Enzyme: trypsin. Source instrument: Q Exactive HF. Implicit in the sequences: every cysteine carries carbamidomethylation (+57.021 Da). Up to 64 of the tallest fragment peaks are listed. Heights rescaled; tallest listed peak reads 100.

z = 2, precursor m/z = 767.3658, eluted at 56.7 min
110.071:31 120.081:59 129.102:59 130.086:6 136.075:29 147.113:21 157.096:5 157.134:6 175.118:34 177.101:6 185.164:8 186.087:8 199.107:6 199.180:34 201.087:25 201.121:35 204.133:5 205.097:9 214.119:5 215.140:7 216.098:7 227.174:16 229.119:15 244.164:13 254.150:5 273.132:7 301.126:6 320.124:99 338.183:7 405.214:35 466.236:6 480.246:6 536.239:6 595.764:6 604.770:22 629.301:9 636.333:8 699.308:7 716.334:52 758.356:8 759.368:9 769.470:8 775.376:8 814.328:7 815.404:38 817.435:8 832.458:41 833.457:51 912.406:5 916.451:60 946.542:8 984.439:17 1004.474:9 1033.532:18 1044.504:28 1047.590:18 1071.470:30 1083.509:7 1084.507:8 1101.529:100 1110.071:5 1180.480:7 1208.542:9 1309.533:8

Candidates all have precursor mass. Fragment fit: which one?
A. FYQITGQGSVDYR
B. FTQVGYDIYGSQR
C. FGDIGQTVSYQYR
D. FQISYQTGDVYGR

(C)

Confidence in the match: 90%
Explained peaks:
120.081 → imm(F)
136.075 → imm(Y)
175.118 → y1
177.101 → a2
186.087 → GQ internal
201.121 → TV internal
205.097 → b2
229.119 → DI internal
320.124 → b3
338.183 → y2
466.236 → y3
629.301 → y4
699.308 → y5-NH3
716.334 → y5
758.356 → p-H2O²⁺
815.404 → y6
916.451 → y7
1044.504 → y8
1084.507 → y9-NH3
1101.529 → y9